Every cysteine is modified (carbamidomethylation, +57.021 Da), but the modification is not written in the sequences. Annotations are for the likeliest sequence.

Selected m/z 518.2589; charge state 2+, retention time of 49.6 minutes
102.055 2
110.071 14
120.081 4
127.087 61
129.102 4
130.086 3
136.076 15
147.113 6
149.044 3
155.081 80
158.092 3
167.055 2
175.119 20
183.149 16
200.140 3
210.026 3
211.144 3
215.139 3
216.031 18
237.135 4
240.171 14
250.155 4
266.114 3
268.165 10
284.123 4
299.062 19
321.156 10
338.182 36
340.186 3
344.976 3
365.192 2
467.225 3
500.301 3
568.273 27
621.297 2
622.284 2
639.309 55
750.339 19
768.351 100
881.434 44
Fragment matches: 175.119 y_1+ +R | 338.182 y_2+ +Y | 467.225 y_3+ +E | 568.273 y_4+ +T | 639.309 y_5+ +A | 768.351 y_6+ +E | 881.434 y_7+ +I | 155.081 b_2+ +GP | 268.165 b_3+ +I | 158.092 y_1-NH3+ | 321.156 y_2-NH3+ | 621.297 y_5-H2O+ | 622.284 y_5-NH3+ | 750.339 y_6-H2O+ | 250.155 b_3-H2O+ | 127.087 a_2+ | 240.171 a_3+ | 183.149 int. PI-CO | 211.144 int. PI | 340.186 int. PIE | 102.055 Imm-E | 136.076 Imm-Y
Best hit: GPIEATEYR (99%)
Modifications: none | Elemental formula: C45H70N12O16 | Calculated mass: 1034.5033 Da | Mass error: -0.0 ppm | Bond coverage: 7 of 8 | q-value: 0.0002 | Source protein: ATP synthase subunit alpha (atpA, B9L7Y5) | Residues: 116-124 | Measured neutral mass: 1034.503 Da | Residues whose order the peaks leave open: G1-P2

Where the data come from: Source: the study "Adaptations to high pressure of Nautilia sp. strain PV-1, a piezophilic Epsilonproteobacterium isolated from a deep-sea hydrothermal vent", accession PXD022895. Taxonomy: Nautilia sp. PV-1. The study examines how hydrostatic pressure affects protein expression in a piezophilic, thermophilic, chemolithoautotrophic deep-sea vent bacterium. Cells were grown in a high-pressure continuous culture at high pressure (20 MPa) and low pressure, and in low-pressure batch culture, and compared by label-free spectral-counting proteomics with two biological and two technical replicates. Conditions of this sample: strain: PV-1; material: cells; genome: NZ_CP026530. Peptides were generated by digestion with trypsin. Analysis was carried out on Q Exactive HF.